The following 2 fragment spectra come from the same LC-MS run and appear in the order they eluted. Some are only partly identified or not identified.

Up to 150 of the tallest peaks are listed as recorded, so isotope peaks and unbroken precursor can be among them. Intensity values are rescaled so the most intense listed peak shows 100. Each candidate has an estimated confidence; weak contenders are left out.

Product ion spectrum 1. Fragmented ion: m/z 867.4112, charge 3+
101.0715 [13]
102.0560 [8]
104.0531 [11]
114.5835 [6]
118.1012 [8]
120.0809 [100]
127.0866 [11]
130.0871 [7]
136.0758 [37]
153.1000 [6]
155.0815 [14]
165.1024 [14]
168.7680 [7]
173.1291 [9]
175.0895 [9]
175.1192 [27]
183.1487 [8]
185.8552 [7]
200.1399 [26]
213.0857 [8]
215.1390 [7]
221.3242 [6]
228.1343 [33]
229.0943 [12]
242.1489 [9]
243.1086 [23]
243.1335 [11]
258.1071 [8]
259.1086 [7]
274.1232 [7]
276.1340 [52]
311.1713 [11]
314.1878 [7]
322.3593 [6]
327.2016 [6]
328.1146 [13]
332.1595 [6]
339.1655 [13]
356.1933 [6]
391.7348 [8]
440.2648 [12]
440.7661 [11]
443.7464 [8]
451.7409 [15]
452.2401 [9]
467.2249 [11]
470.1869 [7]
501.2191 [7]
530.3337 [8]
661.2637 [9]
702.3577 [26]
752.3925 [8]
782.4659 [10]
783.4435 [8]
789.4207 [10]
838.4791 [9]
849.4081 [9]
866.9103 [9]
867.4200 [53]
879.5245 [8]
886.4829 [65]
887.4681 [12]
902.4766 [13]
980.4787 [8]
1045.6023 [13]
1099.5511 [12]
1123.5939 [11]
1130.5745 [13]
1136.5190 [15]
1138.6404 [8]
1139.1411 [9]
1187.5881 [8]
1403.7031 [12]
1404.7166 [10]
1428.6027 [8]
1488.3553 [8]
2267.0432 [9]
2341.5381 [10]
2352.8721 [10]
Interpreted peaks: 175.1192: y1 +R; 530.3337: y4 +LIE; 789.4207: y7 +AGM; 886.4829: y8 +P; 443.7464: y8 2+; 1130.5745: y10 +PM(ox); 1187.5881: y11 +G; 276.1340: b2 +FQ; 1136.5190: b9; 1123.5939: y11-CH4SO; 101.0715: Q immonium; 102.0560: E immonium; 104.0531: M immonium; 120.0809: F immonium
Sequence: FQLQEVMMEFQGPM(ox)PAGMLIER isolated at M+2
Conf.: toss-up
Alternatives: FQLQEVMMEFQGP(ox)MPAGMLIER isolated at M+2 (long shot); FQLQEVMMEFQGPMP(ox)AGMLIER isolated at M+2 (long shot)
Positional isomers that this scan does not fully resolve.
Observed mass: 2599.212 Da (M+2 peak)

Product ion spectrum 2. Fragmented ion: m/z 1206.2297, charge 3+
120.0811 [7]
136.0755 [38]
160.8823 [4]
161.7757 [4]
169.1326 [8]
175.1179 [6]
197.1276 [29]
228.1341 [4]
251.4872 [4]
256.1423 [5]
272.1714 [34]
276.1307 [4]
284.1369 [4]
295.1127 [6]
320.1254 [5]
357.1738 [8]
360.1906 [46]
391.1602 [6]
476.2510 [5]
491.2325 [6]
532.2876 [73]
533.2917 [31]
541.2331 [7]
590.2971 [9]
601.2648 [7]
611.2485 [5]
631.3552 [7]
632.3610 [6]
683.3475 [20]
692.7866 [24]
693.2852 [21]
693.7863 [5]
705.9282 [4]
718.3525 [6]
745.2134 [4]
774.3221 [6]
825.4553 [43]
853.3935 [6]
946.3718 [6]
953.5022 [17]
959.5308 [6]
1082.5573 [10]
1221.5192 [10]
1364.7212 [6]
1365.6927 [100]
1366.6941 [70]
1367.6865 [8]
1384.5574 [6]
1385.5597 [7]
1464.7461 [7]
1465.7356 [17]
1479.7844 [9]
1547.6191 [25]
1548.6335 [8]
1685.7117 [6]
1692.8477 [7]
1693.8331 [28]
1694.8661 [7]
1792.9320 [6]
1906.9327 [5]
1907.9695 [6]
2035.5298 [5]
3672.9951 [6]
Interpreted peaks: 175.1179: y1 +R; 272.1714: y2 +P; 825.4553: y7; 953.5022: y8 +Q; 1082.5573: y9 +E; 1365.6927: y11 +PW; 683.3475: y11 2+; 1693.8331: y27 2+; 946.3718: b8; 1221.5192: b10 +FQ; 1384.5574: b11 +Y; 1547.6191: b12 +Y; 228.1341: y4-NH3 2+; 169.1326: internal PV-CO; 197.1276: internal PV; 256.1423: internal PW-CO; 284.1369: internal PW; 295.1127: internal M(ox)F; 360.1906: internal YPV; 491.2325: internal PVYM; 590.2971: internal PVYMV; 120.0811: F immonium; 136.0755: Y immonium; 1366.6941: y11 M+1; 1367.6865: y11 M+2; 1385.5597: b11 M+1; 1548.6335: b12 M+1
Sequence: MPQEQGQM(ox)FQYYPVYMVLPWEQPQQTVPR isolated at M+2
Conf.: toss-up
Alternatives: M(ox)PQEQGQMFQYYPVYMVLPWEQPQQTVPR isolated at M+2 (long shot); MP(ox)QEQGQMFQYYPVYMVLPWEQPQQTVPR isolated at M+2 (long shot)
Positional isomers that this scan does not fully resolve.
Protein: Odontogenic ameloblast-associated protein (ODAM, A1E959)
Observed mass: 3615.667 Da (M+2 peak)

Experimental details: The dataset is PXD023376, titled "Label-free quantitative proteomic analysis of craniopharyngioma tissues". The specimen is from Homo sapiens. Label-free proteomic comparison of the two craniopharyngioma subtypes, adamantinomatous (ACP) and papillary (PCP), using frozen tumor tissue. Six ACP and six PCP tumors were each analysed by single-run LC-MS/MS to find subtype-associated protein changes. Frozen tumor tissue digested with trypsin; label-free nanoLC-MS/MS on Ultimate 3000 RSLC with EASY-Spray C18 50 cm column coupled to Q Exactive Plus, data-dependent top-15 HCD acquisition. Sample details: material: tumor tissue; clinical group: adamantinomatous craniopharyngioma. Proteolysis: trypsin. Fragment spectra were generated by HCD and measured on Q Exactive Plus.